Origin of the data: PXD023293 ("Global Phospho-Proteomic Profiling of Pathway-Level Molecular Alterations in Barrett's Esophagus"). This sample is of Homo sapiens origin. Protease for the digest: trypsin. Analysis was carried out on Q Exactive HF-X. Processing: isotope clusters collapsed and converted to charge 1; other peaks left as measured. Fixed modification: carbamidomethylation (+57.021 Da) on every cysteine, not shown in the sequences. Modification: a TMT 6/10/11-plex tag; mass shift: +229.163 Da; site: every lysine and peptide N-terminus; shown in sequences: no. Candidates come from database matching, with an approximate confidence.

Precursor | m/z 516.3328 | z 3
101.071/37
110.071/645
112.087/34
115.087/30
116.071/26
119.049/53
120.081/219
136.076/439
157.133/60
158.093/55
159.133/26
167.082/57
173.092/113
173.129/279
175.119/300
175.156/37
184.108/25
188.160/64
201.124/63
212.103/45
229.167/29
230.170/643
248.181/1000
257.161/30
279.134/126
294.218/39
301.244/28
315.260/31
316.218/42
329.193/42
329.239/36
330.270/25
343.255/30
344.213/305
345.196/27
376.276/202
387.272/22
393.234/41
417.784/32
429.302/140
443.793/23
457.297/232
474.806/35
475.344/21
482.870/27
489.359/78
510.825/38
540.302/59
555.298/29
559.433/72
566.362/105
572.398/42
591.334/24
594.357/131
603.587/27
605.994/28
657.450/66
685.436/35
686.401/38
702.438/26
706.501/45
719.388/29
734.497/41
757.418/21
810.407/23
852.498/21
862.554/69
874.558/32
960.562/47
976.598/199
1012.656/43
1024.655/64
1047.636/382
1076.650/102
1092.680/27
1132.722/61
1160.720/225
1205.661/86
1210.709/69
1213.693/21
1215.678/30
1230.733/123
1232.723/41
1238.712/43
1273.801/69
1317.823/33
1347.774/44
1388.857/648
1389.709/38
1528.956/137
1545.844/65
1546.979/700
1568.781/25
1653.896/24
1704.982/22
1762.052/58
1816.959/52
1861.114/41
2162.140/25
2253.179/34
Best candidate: KFQNALLVR
Estimated confidence: secure, 99%
Competing matches: nothing close
Theoretical neutral mass: 1545.9761 Da
Intensity explained: 32%
Backbone bonds with an ion: 8 of 8
Source protein: Albumin (ALB, P02768)
Organism: Homo sapiens
Order not fixed by the main ion series: none
Fragment annotation: {"175.12": "y1", "387.27": "y3", "685.44": "y6", "960.56": "y8", "294.22": "b1²⁺", "734.50": "b2", "862.55": "b3", "976.60": "b4", "1047.64": "b5", "1160.72": "b6", "1273.80": "b7", "158.09": "y1-NH3", "257.16": "y2-NH3", "559.43": "a1", "706.50": "a2", "1132.72": "a6", "1546.98": "p", "101.07": "immonium Q", "112.09": "immonium R-NH3", "120.08": "immonium F", "230.17": "cleaved tag"}